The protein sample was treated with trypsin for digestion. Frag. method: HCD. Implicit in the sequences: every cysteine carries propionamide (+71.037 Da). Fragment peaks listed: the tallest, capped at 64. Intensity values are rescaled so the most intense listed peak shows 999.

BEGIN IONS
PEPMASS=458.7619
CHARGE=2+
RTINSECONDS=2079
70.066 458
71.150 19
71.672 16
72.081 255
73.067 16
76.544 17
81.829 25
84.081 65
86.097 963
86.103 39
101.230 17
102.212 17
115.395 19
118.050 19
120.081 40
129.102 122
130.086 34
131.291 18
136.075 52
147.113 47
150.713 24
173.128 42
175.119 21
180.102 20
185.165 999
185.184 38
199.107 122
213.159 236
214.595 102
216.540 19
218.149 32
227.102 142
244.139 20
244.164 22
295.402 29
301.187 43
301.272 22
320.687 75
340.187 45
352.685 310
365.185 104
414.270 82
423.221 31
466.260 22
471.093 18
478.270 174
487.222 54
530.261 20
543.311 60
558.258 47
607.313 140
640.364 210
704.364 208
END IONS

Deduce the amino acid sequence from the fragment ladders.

The uncharged mass of the precursor at m/z 458.7619 (2+) is 915.509 Da.

For the y series, read from the C-terminus and start from water plus a proton (19.018):
y1 147.113: +128.095 = K
y2 218.149: +71.036 = A
y3 365.185: +147.036 = M(+15.99)
y4 478.270: +113.085 = L/I
y5 607.313: +129.043 = E
y6 704.364: +97.051 = P
Intact peptide (MH+) less the final y ion: 212.15 = possibly L/I + V (order not shown)

Together the steps give [212.15]PELM(ox)AK, with each open stretch written as its mass. Any L could be I.

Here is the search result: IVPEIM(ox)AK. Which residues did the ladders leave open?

The gap of 212.15 is IV, calculated 212.152.
The peptide's calculated mass is 915.510 Da.

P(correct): 0.99
Assignments:
| m/z | ion |
|---|---|
| 70.066 | immonium P |
| 72.081 | immonium V |
| 84.081 | immonium K-NH3 |
| 86.097 | immonium L/I |
| 129.102 | y1-H2O |
| 130.086 | y1-NH3 |
| 147.113 | y1 |
| 185.165 | a2 |
| 199.107 | int. PE-CO |
| 213.159 | b2 |
| 218.149 | y2 |
| 227.102 | int. PE |
| 301.187 | y3-CH4SO |
| 320.687 | y6-CH4SO++ |
| 340.187 | int. PEI |
| 352.685 | y6++ |
| 365.185 | y3 |
| 414.270 | y4-CH4SO |
| 478.270 | y4 |
| 487.222 | int. PEIM(ox) |
| 543.311 | y5-CH4SO |
| 558.258 | int. PEIM(ox)A |
| 607.313 | y5 |
| 640.364 | y6-CH4SO |
| 704.364 | y6 |